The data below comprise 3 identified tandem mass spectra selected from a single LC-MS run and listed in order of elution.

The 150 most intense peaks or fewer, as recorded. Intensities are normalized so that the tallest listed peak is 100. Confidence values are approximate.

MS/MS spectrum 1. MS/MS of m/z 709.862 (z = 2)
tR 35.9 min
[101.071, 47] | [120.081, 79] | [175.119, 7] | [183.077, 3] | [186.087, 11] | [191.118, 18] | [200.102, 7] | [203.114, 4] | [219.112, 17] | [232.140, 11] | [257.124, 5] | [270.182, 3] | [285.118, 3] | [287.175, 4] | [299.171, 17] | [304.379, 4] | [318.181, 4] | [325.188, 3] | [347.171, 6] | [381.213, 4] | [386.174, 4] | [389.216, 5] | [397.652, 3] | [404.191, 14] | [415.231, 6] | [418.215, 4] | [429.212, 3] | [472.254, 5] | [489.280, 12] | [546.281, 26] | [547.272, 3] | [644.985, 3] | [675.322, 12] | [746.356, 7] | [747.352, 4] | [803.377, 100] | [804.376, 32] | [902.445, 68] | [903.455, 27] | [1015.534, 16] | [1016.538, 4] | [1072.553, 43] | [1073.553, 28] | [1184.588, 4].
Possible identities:
1. FAQGLVGAEGAWGR, 99%
Intensity explained: 88%
Backbone bonds with an ion: 11 of 13
Order taken from the database: F1-A2, G10-A11
Ion assignments: 101.071: Q immonium, 120.081: F immonium, 175.119: y(1)+, 186.087: QG internal, 191.118: a(2)+, 200.102: AQ internal, 219.112: b(2)+, 232.140: y(2)+, 257.124: AQG internal, 270.182: GLV internal, 299.171: QGL internal, 347.171: b(3)+, 404.191: b(4)+, 418.215: y(3)+, 546.281: y(5)+, 675.322: y(6)+, 746.356: y(7)+, 803.377: y(8)+, 804.376: y(8)+ 13C, 902.445: y(9)+, 903.455: y(9)+ 13C, 1015.534: y(10)+, 1016.538: y(10)+ 13C, 1072.553: y(11)+, 1073.553: y(11)+ 13C

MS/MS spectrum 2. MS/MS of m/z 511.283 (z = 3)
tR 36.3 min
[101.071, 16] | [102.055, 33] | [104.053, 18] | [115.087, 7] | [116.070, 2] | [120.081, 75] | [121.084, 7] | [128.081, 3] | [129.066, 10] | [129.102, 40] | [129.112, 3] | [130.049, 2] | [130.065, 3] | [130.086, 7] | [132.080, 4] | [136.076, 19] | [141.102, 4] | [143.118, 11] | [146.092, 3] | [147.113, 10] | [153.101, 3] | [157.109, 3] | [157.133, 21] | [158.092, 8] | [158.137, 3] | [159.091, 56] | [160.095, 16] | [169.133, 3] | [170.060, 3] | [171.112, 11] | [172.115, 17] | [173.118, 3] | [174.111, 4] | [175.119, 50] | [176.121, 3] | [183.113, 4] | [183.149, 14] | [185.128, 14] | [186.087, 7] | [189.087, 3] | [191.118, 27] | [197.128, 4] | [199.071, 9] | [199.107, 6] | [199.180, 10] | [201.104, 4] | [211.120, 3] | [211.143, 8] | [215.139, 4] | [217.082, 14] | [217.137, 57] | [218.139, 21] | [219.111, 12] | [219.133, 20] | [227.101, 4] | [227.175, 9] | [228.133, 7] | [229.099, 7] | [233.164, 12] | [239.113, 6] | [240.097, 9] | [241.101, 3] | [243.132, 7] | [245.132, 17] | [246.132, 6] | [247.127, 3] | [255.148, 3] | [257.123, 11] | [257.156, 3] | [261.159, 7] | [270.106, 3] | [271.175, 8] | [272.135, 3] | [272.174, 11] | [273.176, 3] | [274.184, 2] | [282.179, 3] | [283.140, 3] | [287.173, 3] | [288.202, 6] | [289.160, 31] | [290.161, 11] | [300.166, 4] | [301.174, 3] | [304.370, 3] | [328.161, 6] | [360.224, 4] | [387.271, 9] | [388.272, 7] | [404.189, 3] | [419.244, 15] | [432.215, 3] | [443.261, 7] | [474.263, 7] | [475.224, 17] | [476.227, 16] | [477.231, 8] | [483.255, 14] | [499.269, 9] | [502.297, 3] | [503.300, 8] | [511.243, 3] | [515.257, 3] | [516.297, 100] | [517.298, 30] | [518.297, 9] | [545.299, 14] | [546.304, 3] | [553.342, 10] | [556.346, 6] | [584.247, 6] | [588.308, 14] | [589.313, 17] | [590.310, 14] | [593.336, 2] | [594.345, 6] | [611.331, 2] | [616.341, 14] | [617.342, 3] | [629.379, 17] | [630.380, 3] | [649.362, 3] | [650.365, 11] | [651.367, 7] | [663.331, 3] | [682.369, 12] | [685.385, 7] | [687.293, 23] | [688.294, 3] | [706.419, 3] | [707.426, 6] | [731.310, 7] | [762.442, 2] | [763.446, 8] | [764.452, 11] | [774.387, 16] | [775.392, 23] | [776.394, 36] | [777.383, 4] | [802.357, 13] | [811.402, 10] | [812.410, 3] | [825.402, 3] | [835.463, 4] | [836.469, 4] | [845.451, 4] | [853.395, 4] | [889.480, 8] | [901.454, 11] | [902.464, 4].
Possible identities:
1. LKGSGLESELPMLR via the M+2 peak, 99%
Intensity explained: 22%
Backbone bonds with an ion: 8 of 13
Order taken from the database: L1-G5, S8-E9
Ion assignments: 102.055: E immonium, 104.053: M immonium, 129.112: R immonium, 141.102: b(3)-H2O++, 157.109: y(1)-H2O+, 158.092: y(1)-NH3+, 175.119: y(1)+, 176.121: y(1)+ 13C, 271.175: y(2)-NH3+, 282.179: b(3)-NH3+, 288.202: y(2)+, 419.244: y(3)+, 443.261: b(5)+, 499.269: y(4)-NH3+, 516.297: y(4)+, 517.298: y(4)+ 13C, 518.297: y(4)+ 13C2, 556.346: b(6)+, 629.379: y(5)+, 630.380: y(5)+ 13C, 685.385: b(7)+, 845.451: y(7)+, 901.454: b(9)+, 902.464: b(9)+ 13C

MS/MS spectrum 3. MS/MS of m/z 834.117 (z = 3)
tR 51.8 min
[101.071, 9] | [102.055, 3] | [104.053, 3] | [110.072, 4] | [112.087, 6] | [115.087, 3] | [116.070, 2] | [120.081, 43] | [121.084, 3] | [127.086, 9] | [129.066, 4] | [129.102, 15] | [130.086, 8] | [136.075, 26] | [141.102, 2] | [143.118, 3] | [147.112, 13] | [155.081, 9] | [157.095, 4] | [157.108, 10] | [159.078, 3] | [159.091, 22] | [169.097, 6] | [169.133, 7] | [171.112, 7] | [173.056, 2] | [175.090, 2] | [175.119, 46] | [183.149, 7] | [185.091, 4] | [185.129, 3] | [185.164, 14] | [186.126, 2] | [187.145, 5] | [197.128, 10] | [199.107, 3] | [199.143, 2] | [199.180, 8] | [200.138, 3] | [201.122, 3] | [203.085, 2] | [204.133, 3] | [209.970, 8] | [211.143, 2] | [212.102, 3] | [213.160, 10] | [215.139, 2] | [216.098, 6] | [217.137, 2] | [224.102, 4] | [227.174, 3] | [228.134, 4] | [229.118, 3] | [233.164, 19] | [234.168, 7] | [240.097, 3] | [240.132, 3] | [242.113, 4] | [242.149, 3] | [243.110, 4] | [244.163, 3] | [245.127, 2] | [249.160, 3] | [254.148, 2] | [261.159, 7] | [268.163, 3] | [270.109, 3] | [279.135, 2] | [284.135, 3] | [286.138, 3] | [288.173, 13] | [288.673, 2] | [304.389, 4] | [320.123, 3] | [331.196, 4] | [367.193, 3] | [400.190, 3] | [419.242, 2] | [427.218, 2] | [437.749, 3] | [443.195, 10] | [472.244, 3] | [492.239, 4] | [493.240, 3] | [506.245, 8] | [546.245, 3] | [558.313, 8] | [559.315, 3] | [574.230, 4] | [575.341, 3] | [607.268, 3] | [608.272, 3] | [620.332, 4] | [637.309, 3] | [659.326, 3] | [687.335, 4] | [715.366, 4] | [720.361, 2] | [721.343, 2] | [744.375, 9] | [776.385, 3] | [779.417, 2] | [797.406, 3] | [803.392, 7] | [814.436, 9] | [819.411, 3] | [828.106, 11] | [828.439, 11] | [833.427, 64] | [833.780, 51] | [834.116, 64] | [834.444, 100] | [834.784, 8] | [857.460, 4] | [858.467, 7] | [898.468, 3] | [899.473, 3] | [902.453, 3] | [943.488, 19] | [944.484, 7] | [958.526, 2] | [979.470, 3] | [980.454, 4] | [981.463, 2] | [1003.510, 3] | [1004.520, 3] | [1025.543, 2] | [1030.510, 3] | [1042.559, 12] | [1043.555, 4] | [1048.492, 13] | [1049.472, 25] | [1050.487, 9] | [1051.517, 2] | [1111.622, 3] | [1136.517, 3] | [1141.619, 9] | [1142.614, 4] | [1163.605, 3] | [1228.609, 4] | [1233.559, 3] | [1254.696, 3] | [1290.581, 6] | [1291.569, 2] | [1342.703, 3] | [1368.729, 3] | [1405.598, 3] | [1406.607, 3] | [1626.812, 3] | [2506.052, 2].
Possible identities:
1. RNETTLVEVVLNQELGEPFRR via the M+1 peak, 99%
Intensity explained: 46%
Backbone bonds with an ion: 13 of 20
Order taken from the database: R1-E3, T4-L6, L15-G16, P18-R20
Ion assignments: 101.071: Q immonium, 102.055: E immonium, 112.087: R-NH3 immonium, 120.081: F immonium, 121.084: F immonium 13C, 157.108: y(1)-H2O+, 175.119: y(1)+, 288.173: y(4)++, 288.673: y(4)++ 13C, 400.190: b(3)+, 437.749: y(7)++, 472.244: b(8)++, 558.313: y(4)-NH3+, 559.315: y(4)-NH3+ 13C, 575.341: y(4)+, 715.366: b(6)+, 744.375: y(6)-NH3+, 797.406: b(7)-NH3+, 814.436: b(7)+, 828.106: precursor-NH3+++, 828.439: precursor-NH3+++ 13C, 833.780: precursor+++, 834.116: precursor+++ 13C, 834.444: precursor+++ 13C2, 834.784: precursor+++ 13C3, 857.460: y(7)-NH3+, 858.467: y(7)-NH3+ 13C, 898.468: b(16)++, 943.488: b(8)+, 944.484: b(8)+ 13C, 1003.510: y(8)+, 1004.520: y(8)+ 13C, 1025.543: b(9)-NH3+, 1042.559: b(9)+, 1043.555: b(9)+ 13C, 1141.619: b(10)+, 1142.614: b(10)+ 13C, 1163.605: y(20)-NH3++, 1228.609: y(10)-NH3+, 1254.696: b(11)+, 1368.729: b(12)+

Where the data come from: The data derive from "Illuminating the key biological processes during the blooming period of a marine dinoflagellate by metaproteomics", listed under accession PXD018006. Sampled organism(s): Prorocentrum donghaiense. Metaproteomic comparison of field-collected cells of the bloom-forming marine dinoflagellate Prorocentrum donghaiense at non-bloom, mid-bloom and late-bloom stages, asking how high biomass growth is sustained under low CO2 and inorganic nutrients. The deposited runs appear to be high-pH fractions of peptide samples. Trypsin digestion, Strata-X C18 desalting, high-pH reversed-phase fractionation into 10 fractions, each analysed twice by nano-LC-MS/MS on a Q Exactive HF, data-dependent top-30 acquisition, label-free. Digested with trypsin. The instrument was Q Exactive HF, and the fragmentation method was HCD.